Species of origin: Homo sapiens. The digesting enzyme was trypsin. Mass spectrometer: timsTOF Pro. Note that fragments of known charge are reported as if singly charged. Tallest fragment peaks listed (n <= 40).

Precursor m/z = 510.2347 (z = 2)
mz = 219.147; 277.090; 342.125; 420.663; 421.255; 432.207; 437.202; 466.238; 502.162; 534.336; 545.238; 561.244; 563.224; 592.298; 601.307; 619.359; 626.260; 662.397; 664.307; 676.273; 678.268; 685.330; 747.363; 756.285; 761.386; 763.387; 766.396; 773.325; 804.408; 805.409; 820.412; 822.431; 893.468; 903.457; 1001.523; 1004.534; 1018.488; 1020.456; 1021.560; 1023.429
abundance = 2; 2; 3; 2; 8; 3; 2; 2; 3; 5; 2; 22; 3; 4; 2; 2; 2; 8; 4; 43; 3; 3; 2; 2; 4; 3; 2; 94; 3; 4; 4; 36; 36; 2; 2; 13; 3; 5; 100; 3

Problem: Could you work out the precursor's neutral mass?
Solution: Evaluating 2 × (m/z − 1.00728) gives 1018.455 Da.

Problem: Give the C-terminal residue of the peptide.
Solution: Arginine (R).

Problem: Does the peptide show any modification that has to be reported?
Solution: Yes. Mods: carbamidomethylation on C6.

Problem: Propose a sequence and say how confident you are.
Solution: FVPDEC[Carbamidomethyl]PR
Match confidence: confident

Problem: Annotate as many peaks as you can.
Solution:
| m/z | ion |
|---|---|
| 219.147 | a2 |
| 432.207 | y3 |
| 502.162 | PDEC[Carbamidomethyl] internal |
| 561.244 | y4 |
| 676.273 | y5 |
| 756.285 | y6-NH3 |
| 773.325 | y6 |

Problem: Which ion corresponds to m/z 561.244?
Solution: m/z: 561.244 | Ion: y4 | Description: the last 4 residues (ECPR), charge 1+

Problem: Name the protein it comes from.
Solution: Peptidyl-prolyl cis-trans isomerase FKBP9 (FKBP9, O95302), residues 42 to 49.

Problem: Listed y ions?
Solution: y3, y4, y5 and y6.

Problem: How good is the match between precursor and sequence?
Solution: The mass error is +0.6 ppm, as the calculated m/z is 510.2344.